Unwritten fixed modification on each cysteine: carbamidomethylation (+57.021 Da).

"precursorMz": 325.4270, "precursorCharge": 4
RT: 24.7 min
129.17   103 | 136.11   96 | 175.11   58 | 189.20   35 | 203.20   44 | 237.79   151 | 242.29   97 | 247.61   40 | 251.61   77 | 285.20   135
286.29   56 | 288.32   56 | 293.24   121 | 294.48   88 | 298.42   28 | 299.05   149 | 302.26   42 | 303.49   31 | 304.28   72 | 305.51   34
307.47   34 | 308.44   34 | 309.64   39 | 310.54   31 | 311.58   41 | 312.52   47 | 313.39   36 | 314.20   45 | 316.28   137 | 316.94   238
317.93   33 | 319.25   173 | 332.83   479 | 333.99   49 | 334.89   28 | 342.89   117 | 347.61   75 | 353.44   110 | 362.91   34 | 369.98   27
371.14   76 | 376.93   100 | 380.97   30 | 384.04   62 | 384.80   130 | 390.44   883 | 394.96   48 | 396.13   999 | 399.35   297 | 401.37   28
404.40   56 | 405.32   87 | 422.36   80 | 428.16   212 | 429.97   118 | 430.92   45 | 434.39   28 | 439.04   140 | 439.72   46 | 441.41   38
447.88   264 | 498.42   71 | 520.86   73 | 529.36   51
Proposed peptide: LKYPLHENER - 99%
Chemical formula: C58H91N17O17; Precursor mass error: +0.8 ppm; Matched intensity: 40%; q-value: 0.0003; Neutral mass: 1297.679 Da; Order taken from the database: E7-N8
Peak identities:
129.17   103 (?) | 136.11   96 (immonium Y) | 175.11   58 (y1) | 189.20   35 (?) | 203.20   44 (?) | 237.79   151 (?) | 242.29   97 (b2) | 247.61   40 (?) | 251.61   77 (?) | 285.20   135 (?)
286.29   56 (?) | 288.32   56 (?) | 293.24   121 (?) | 294.48   88 (?) | 298.42   28 (?) | 299.05   149 (y7^3+ or b5-H2O^2+) | 302.26   42 (?) | 303.49   31 (?) | 304.28   72 (y2) | 305.51   34 (?)
307.47   34 (?) | 308.44   34 (?) | 309.64   39 (?) | 310.54   31 (?) | 311.58   41 (?) | 312.52   47 (?) | 313.39   36 (?) | 314.20   45 (?) | 316.28   137 (?) | 316.94   238 (?)
317.93   33 (?) | 319.25   173 (?) | 332.83   479 (b8^3+) | 333.99   49 (?) | 334.89   28 (?) | 342.89   117 (y5^2+) | 347.61   75 (?) | 353.44   110 (y8^3+) | 362.91   34 (?) | 369.98   27 (?)
371.14   76 (?) | 376.93   100 (b6^2+) | 380.97   30 (?) | 384.04   62 (?) | 384.80   130 (?) | 390.44   883 (?) | 394.96   48 (?) | 396.13   999 (y9^3+) | 399.35   297 (y6^2+) | 401.37   28 (?)
404.40   56 (?) | 405.32   87 (b3) | 422.36   80 (?) | 428.16   212 (?) | 429.97   118 (?) | 430.92   45 (?) | 434.39   28 (?) | 439.04   140 (?) | 439.72   46 (?) | 441.41   38 (?)
447.88   264 (y7^2+) | 498.42   71 (?) | 520.86   73 (?) | 529.36   51 (?)

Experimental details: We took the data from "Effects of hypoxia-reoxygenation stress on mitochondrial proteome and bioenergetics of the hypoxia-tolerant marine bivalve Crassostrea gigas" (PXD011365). Species of origin: Magallana gigas. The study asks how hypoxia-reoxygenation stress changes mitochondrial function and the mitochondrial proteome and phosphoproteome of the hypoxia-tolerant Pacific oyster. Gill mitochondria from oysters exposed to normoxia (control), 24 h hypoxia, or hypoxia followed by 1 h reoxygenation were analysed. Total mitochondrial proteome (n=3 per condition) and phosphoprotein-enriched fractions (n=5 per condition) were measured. The sample: material: gill mitochondria; extract: phosphoprotein-enriched mitochondrial proteins. The peptides result from digestion with trypsin. Ions fragmented via CID. Fragment masses are of low resolution, good to about 0.5 m/z.